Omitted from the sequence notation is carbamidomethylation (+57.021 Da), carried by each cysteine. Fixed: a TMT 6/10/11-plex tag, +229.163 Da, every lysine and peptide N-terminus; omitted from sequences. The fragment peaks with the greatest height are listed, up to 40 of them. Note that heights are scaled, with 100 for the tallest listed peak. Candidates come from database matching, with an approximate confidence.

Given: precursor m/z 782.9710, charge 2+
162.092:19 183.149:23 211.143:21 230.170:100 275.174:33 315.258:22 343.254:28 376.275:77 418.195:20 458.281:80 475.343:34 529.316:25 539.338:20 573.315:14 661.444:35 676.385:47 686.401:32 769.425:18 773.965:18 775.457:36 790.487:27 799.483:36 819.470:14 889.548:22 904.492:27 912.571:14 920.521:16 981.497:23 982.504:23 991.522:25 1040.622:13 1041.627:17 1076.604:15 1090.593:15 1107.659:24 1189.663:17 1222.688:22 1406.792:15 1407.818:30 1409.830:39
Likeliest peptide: LDAFVESVVK (0.99)
Calculated monoisotopic mass: 1563.9278 Da
Mass error: -0.2 ppm
Bond coverage: 9 of 9
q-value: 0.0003
Protein's organism: Gallus gallus
What each peak is:
* 230.170 = intact tag
* 315.258 = a1
* 343.254 = b1
* 376.275 = y1
* 458.281 = b2
* 475.343 = y2
* 529.316 = b3
* 661.444 = y4
* 676.385 = b4
* 773.965 = p-H2O 2+
* 775.457 = b5
* 790.487 = y5
* 889.548 = y6
* 904.492 = b6
* 991.522 = b7
* 1090.593 = b8
* 1107.659 = y8
* 1189.663 = b9
* 1222.688 = y9
Probably co-isolated: QNTLLLQPLLPDTEYK (3+, m/z 782.12): y2 539.338, b3 573.315, b4 686.401, y4 769.425, b5 799.483, b6 912.571, b7 1040.622

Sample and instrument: Species sampled: Gallus gallus. The sample: strain: specific-pathogen-free chicken; material: bursa of Fabricius; fraction: 5. Protease for the digest: trypsin. Tandem mass spectra were obtained on Q Exactive Plus by means of HCD fragmentation.